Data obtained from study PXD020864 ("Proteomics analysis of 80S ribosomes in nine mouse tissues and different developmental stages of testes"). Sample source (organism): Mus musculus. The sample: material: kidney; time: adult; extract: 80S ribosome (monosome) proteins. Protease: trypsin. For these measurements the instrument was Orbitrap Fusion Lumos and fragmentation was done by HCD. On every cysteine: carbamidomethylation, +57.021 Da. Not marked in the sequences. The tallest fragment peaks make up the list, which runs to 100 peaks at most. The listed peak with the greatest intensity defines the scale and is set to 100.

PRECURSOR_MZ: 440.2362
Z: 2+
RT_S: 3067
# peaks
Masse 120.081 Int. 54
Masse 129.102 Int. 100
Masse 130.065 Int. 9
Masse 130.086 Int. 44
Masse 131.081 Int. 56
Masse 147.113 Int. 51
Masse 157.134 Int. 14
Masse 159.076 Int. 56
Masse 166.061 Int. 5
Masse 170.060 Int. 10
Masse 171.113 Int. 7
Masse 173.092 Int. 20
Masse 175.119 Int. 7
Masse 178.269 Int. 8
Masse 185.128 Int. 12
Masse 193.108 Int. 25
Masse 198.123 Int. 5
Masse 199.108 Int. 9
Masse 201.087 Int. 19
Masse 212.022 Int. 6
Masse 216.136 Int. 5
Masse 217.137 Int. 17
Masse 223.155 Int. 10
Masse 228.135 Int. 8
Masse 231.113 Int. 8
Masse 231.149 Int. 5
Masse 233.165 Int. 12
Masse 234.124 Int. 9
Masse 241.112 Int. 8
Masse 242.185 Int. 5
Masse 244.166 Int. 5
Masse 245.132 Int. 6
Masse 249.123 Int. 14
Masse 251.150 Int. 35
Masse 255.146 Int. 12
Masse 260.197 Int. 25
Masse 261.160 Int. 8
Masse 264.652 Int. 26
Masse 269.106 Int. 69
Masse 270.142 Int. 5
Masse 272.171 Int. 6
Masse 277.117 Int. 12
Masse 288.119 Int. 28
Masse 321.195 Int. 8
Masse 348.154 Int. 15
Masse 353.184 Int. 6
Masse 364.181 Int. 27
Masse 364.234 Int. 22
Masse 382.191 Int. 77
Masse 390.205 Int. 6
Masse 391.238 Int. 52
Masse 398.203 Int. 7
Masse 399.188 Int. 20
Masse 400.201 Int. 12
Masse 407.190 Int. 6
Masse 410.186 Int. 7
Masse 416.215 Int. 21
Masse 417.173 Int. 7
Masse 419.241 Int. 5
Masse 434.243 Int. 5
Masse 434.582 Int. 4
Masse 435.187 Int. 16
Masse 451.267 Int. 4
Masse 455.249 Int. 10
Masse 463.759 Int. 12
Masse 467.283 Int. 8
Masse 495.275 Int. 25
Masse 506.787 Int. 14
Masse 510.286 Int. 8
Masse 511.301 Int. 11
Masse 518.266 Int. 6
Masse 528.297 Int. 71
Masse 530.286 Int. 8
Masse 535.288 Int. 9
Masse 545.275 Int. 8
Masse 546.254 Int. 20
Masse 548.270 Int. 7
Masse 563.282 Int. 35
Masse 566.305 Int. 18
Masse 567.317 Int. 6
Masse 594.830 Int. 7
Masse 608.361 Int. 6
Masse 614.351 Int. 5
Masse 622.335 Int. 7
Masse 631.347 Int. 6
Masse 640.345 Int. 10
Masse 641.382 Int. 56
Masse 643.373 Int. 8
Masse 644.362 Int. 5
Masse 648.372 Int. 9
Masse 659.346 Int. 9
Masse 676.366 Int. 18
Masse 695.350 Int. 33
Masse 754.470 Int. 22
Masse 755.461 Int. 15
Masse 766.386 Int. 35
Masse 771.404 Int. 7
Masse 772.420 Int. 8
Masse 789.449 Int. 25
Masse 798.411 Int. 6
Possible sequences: {"IAEFFPR": "90%"}
Mods: none
Calculated mass: 878.4650 Da
Bond coverage: 6 of 6
Species: Mus musculus
Stretches of unproven order: none
Assigned peaks: 120.08 is immonium F, 157.13 is a2, 175.12 is y1, 185.13 is b2, 255.15 is y2-NH3, 272.17 is y2, 419.24 is y3, 566.31 is y4, 695.35 is y5, 766.39 is y6